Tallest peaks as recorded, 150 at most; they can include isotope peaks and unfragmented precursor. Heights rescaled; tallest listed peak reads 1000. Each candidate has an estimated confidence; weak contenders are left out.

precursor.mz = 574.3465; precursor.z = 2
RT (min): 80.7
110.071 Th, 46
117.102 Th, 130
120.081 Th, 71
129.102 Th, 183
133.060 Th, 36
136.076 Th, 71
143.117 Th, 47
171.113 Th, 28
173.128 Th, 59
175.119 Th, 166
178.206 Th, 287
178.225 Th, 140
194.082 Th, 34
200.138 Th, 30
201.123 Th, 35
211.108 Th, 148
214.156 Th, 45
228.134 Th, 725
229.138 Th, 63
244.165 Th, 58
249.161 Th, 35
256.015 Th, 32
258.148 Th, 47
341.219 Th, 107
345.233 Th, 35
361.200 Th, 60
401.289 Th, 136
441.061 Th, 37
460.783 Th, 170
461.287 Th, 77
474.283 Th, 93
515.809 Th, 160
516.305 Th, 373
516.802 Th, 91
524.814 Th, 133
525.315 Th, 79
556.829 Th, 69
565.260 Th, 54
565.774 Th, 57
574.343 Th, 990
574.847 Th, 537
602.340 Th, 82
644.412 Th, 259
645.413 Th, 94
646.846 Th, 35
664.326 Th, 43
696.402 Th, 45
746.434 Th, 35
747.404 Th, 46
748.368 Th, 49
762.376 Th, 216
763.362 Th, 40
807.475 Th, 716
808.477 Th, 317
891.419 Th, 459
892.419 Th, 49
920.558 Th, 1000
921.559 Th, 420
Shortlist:
1. VQIYKDLLR | 0.99
Modified residues: none
Calculated monoisotopic mass: 1146.6761 Da
Error: +2.0 ppm
Neutral mass: 1146.678 Da
Specificity: one end was not made by the enzyme
Stretches of unproven order: K5-D6
Peak labels: 136.076 immonium Y, 175.119 y1, 200.138 a2, 211.108 b2-NH3, 228.134 b2, 229.138 b2 iso1, 341.219 b3, 401.289 y3, 460.783 y7(2+), 461.287 y7(2+) iso1, 515.809 y8-H2O(2+), 524.814 y8(2+), 525.315 y8(2+) iso1, 574.343 prec(2+), 574.847 prec(2+) iso1, 644.412 y5, 645.413 y5 iso1, 747.404 b6, 807.475 y6, 808.477 y6 iso1, 920.558 y7, 921.559 y7 iso1

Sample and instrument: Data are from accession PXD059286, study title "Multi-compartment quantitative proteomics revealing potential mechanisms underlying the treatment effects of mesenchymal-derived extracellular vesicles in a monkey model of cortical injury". Species: Macaca mulatta. Proteins were cut into peptides with trypsin. Which instrument and fragmentation? Orbitrap Fusion Lumos and HCD.